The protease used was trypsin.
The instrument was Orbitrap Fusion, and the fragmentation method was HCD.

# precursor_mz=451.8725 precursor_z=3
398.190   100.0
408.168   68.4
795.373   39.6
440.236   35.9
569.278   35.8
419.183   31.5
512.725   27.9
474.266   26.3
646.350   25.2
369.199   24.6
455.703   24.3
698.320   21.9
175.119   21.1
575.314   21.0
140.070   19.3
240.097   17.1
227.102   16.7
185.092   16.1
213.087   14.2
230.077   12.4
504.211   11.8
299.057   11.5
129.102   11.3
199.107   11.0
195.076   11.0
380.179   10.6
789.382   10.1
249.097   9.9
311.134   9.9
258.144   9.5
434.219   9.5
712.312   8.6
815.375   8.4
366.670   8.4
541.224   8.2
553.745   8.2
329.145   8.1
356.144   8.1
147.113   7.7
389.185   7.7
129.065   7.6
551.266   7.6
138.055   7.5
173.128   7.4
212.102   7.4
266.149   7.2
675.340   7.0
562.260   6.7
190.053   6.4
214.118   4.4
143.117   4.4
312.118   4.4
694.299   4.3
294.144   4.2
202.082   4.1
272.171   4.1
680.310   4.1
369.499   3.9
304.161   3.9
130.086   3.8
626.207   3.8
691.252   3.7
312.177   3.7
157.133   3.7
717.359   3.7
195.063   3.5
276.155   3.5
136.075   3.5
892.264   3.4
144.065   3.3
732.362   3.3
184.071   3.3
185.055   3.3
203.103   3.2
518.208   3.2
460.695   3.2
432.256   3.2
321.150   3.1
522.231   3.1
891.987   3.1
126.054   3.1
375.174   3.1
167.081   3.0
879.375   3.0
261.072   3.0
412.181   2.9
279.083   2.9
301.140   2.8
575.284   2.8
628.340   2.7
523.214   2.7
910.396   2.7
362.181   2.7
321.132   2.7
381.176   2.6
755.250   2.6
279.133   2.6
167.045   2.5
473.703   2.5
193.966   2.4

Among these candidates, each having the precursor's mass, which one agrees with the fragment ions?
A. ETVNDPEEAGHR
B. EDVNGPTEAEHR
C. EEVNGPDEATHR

A. Per candidate, the matched b and y ions number 12 for A, 3 for B and 2 for C.

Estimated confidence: 99%
What each peak is:
| m/z | ion |
|---|---|
| 129.07 | int AG |
| 175.12 | y1 |
| 199.11 | int PE-CO |
| 202.08 | int ND-CO |
| 203.10 | a2 |
| 213.09 | b2-H2O |
| 214.12 | int VN |
| 227.10 | int PE |
| 230.08 | int ND |
| 312.18 | y2 |
| 329.15 | int VND |
| 356.14 | int PEE |
| 369.20 | y3 |
| 375.17 | y10^3+ |
| 389.19 | y7-H2O^2+ |
| 398.19 | y7^2+ |
| 440.24 | y4 |
| 455.70 | y8^2+ |
| 504.21 | y9-NH3^2+ |
| 512.73 | y9^2+ |
| 541.22 | b5-H2O |
| 551.27 | y5-H2O |
| 553.75 | y10-NH3^2+ |
| 562.26 | y10^2+ |
| 569.28 | y5 |
| 680.31 | y6-H2O |
| 698.32 | y6 |
| 795.37 | y7 |
| 910.40 | y8 |